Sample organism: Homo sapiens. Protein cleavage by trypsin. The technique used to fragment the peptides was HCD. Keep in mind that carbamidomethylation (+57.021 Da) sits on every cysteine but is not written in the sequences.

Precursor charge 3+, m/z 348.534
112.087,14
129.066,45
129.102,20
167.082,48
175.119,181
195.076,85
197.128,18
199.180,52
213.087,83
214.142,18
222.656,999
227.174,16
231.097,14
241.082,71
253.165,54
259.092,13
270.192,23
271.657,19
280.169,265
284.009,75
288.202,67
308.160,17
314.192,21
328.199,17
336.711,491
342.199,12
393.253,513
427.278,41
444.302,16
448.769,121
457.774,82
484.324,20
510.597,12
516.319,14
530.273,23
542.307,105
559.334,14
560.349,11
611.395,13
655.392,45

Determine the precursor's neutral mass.
The expression (m/z − 1.00728) × 3 evaluates to 1042.580 Da.

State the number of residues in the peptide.
Number of residues: 8.

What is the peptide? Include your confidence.
EELLDIRR, confident

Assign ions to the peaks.
112.087 immonium R-NH3, 175.119 y1, 199.180 internal LL-CO, 214.142 y3-NH3++, 222.656 y3++, 227.174 internal LL, 231.097 a2, 241.082 b2-H2O, 259.092 b2, 270.192 internal IR, 271.657 y4-NH3++, 280.169 y4++, 314.192 y2-NH3, 328.199 y5-NH3++, 336.711 y5++, 342.199 internal LLD, 393.253 y6++, 427.278 y3-NH3, 444.302 y3, 448.769 y7-H2O++, 457.774 y7++, 542.307 y4-NH3, 559.334 y4, 655.392 y5-NH3